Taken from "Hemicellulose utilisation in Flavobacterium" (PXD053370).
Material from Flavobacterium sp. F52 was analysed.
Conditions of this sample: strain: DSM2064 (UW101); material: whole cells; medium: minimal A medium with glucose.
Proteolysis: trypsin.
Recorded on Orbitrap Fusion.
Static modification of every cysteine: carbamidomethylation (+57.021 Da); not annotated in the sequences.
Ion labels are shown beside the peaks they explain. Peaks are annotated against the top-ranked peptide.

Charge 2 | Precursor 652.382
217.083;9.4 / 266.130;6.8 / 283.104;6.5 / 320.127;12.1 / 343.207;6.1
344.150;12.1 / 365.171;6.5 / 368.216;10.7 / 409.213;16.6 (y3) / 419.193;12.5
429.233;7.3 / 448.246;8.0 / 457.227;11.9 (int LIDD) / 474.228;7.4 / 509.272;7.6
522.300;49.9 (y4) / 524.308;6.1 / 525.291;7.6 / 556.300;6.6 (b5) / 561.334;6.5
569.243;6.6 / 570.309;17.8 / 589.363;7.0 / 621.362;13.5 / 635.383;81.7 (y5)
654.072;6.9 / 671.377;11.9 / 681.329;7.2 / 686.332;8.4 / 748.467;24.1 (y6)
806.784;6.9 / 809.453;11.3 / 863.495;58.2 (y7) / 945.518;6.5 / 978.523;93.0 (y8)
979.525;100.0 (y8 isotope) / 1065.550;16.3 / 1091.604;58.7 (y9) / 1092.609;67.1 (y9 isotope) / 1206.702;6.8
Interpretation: VLIDDLLLFSR [confident]
Mods: none | Chemical formula: C61H102N14O17 | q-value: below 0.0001 | Observed mass: 1302.749 Da